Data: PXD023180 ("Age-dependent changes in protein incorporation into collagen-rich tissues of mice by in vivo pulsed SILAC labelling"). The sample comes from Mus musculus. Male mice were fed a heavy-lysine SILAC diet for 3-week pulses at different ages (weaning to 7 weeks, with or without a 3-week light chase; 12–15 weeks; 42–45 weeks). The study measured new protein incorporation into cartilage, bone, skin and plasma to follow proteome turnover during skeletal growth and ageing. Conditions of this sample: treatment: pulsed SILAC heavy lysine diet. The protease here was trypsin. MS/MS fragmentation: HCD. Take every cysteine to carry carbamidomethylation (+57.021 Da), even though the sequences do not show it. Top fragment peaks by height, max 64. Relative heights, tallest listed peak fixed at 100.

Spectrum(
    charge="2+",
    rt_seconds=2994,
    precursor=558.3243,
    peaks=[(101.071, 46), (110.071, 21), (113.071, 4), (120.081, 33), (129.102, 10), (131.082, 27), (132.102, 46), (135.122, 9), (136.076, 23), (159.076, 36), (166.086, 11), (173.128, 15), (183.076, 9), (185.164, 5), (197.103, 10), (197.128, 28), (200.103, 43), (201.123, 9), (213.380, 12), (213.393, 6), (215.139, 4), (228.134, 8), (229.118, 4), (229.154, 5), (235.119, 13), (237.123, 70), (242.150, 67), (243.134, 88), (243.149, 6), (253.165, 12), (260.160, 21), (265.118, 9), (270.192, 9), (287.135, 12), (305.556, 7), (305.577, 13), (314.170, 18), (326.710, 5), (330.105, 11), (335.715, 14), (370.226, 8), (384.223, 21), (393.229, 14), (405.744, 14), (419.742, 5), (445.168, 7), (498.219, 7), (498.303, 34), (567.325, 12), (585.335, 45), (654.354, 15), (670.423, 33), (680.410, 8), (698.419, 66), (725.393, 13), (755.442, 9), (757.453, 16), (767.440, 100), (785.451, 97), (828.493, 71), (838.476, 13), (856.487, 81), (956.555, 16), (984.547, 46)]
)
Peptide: IRIDSLSAQL
Reliability: 99%
Close rivals: none close
Calculated monoisotopic mass: 1114.6346 Da
Precursor error: -0.5 ppm
Share of listed intensity explained: 73%
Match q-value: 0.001
Protein's organism: Mus musculus
Cleavage: one end was not made by the enzyme
Peak labels: imm Q at 101.071, SA-28 internal at 131.082, y1 at 132.102, SA internal at 159.076, SL-28 internal at 173.128, AQ internal at 200.103, SL internal at 201.123, ID internal at 229.118, y2-18 at 242.150, y2-17 at 243.134, b2-17 at 253.165, y2 at 260.160, b2 at 270.192, SAQ internal at 287.135, y3-17 at 314.170, b7-18^2 at 384.223, b7^2 at 393.229, b8-18^2 at 419.742, b4 at 498.303, b5-18 at 567.325, b5 at 585.335, a6 at 670.423, b6-18 at 680.410, b6 at 698.419, a7 at 757.453, b7-18 at 767.440, b7 at 785.451, a8 at 828.493, b8-18 at 838.476, b8 at 856.487, a9 at 956.555, b9 at 984.547